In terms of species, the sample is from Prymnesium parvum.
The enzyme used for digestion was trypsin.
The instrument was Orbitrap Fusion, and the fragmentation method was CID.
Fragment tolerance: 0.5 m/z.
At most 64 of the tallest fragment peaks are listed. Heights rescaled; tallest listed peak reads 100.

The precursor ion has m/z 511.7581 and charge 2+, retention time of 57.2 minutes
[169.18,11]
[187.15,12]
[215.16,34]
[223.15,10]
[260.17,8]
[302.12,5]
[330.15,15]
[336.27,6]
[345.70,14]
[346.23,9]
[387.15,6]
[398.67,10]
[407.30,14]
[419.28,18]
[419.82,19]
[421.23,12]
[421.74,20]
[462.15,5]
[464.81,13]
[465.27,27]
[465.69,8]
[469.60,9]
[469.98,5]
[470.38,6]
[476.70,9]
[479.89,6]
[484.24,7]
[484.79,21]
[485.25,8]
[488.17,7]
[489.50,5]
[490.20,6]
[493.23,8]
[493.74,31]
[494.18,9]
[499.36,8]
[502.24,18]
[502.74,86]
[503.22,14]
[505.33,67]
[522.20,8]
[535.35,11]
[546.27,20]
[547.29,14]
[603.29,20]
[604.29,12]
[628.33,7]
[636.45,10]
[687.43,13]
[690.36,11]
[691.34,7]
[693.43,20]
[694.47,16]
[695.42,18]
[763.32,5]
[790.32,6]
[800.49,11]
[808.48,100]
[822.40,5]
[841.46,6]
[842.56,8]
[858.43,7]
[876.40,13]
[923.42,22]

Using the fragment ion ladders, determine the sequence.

Precursor record: m/z 511.7581 | charge 2+ | neutral mass 1021.502 Da.

y-ion series, C-terminus onward, starting at 19.018 (water plus a proton):
y2 260.17: +241.15 = tentatively K/Q + L/I, order unknown
y3 407.30: +147.13 = F
y4 535.35: +128.05 = K/Q
y5 636.45: +101.10 = T
y6 693.43: +56.98 = G
y7 808.48: +115.05 = D
y8 923.42: +114.94 = D
Whole peptide (MH+) minus the last y ion: 99.09 = V

We read the b series from the N-terminus, starting from a proton (1.007):
b2 215.16: +214.15 = tentatively D + V, or L/I + T, order unknown
b3 330.15: +114.99 = D
b4 387.15: +57.00 = G
b5 488.17: +101.02 = T
b7 763.32: +275.15 = tentatively C(+57.02) + D, or F + K/Q, or K/Q + M(+15.99), order unknown
b8 876.40: +113.08 = L/I
Delta mass, final b ion to full peptide (MH+ minus water): 128.10 = K/Q

Matched to VDDGTQFLK, 1021.508 Da calc. Telling L from I or K from Q takes more than these masses.

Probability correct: 99%
Fragment assignments: {"y2": 260.17, "y3": 407.30, "y4": 535.35, "y5": 636.45, "y6": 693.43, "y7": 808.48, "y8": 923.42, "b2": 215.16, "b3": 330.15, "b4": 387.15, "b5": 488.17, "b7": 763.32, "b8": 876.40, "b8-18": 858.43, "a2": 187.15, "a3": 302.12, "p-18^2": 502.74}